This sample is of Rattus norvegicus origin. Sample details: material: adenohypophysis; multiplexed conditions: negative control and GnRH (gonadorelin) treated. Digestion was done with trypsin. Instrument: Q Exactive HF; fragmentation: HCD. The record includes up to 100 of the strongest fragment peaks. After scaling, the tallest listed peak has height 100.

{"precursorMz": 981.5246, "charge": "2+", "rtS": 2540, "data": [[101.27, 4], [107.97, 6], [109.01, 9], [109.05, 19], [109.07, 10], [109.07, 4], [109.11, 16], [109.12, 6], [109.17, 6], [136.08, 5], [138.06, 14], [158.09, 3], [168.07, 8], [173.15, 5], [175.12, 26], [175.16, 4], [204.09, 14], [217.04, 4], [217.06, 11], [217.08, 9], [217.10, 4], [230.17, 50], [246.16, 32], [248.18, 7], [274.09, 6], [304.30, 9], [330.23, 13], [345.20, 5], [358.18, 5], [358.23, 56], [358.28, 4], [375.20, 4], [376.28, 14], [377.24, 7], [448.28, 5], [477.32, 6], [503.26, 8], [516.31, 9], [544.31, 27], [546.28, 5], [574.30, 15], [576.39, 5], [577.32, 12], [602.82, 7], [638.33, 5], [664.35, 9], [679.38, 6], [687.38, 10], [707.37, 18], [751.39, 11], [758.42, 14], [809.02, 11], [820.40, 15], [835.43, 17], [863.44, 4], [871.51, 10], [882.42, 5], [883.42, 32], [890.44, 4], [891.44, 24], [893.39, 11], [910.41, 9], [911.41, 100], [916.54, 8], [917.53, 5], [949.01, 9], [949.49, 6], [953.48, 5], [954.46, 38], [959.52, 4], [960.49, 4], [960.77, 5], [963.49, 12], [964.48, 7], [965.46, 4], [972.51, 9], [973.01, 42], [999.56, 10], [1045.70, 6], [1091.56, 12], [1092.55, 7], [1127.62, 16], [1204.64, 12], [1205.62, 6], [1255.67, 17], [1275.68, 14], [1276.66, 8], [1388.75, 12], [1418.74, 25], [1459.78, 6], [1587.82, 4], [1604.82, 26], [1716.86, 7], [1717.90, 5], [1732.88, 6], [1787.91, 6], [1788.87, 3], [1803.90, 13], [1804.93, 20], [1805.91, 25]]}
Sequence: (+229.16)-QWYQQQLALAQEAR
ID confidence: 0.99
PTMs: a TMT 6/10/11-plex tag on the N-terminus
Calculated monoisotopic mass: 1961.0322 Da
Precursor mass error: +1.2 ppm
Intensity explained: 45%
Protein match: Golgin A3 (Golga3, D3ZLD5)
Taxon: Rattus norvegicus
Measured neutral mass: 1961.035 Da
Stretches of unproven order: none
Assignments:
imm. Y 136.08
y1-NH3 158.09
y1 175.12
cleaved tag 230.17
y2 246.16
a1 330.23
y3-NH3 358.18
b1 358.23
y3 375.20
y4 503.26
a2 516.31
b2 544.31
y5 574.30
a3 679.38
y6 687.38
b3 707.37
y7 758.42
b4 835.43
y8 871.51
b5 963.49
p-H2O 2+ 972.51
p-NH3 2+ 973.01
y9 999.56
b6 1091.56
y10 1127.62
b7 1204.64
y11 1255.67
b8 1275.68
b9 1388.75
y12 1418.74
b10 1459.78
b11 1587.82
y13 1604.82
b13 1787.91